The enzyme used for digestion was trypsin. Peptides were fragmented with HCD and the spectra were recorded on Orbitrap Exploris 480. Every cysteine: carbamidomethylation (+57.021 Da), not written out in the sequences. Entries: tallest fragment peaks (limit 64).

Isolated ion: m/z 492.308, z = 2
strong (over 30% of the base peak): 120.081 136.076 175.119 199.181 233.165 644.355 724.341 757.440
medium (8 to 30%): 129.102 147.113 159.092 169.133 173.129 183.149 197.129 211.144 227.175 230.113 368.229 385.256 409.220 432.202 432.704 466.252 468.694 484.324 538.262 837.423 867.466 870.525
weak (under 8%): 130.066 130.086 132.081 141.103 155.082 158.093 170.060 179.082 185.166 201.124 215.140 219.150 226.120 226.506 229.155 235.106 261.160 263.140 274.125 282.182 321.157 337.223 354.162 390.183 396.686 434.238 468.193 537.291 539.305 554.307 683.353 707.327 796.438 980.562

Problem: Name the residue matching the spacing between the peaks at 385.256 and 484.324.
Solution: Subtraction gives 99.068, which matches the residue mass of valine (V) (99.068).

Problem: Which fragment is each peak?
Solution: 175.119 is y1, 385.256 is y3, 484.324 is y4, 644.355 is y5, 757.440 is y6, 870.525 is y7, 227.175 is b2, 158.093 is y1-NH3, 368.229 is y3-NH3, 199.181 is a2

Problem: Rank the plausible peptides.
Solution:
1) ILLCVPLR 99%

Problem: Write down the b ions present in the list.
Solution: b2.

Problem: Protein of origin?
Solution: Mannan polymerase II complex anp1 subunit (ANP1, A0ABP0AVJ0, Sporothrix eucalyptigena), residues 121 to 128 (not unique: other genes encoding it, 1).

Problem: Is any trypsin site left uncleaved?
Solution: Zero missed sites.